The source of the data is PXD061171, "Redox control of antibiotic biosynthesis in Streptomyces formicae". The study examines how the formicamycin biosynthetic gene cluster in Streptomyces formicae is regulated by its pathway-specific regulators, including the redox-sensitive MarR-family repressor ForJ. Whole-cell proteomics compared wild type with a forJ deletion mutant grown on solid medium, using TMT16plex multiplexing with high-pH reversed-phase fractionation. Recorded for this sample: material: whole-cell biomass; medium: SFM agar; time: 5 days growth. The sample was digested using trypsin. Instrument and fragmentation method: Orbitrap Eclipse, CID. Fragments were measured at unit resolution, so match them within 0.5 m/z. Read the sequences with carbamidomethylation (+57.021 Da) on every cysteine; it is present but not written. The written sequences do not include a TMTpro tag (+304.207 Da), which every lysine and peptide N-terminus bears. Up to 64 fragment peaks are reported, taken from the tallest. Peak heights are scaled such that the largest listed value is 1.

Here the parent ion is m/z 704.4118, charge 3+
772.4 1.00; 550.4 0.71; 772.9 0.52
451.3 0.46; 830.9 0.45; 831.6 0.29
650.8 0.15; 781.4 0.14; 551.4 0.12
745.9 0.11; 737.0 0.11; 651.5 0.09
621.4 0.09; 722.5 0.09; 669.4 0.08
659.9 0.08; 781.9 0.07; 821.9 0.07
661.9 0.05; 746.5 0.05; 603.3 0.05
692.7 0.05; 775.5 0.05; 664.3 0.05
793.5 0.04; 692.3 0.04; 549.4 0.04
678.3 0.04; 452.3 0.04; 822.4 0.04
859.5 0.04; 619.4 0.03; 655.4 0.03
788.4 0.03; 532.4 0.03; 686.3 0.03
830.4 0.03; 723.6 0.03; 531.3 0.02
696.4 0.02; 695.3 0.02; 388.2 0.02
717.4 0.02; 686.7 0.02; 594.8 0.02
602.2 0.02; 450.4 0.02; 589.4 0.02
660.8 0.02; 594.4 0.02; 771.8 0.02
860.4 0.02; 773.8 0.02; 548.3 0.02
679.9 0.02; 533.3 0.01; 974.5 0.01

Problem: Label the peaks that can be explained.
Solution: y1 = 451.3, y2 = 550.4, y3 = 621.4, y4 = 722.5, y5 = 793.5, b4 = 717.4, b5 = 788.4, b6 = 859.5, b8 2+ = 531.3, b11 2+ = 659.9, b13 2+ = 745.9, b15 2+ = 830.9, y2-H2O = 532.4, y5-H2O = 775.5, b11-H2O 2+ = 650.8, b13-H2O 2+ = 737.0, b14-H2O 2+ = 772.4, y1 M+1 = 452.3, y2 M+1 = 551.4, y4 M+1 = 723.6, b6 M+1 = 860.4

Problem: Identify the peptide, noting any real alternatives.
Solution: {"EVLAAADSGSLATAVK": 0.99}

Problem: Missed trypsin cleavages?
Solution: Zero missed sites.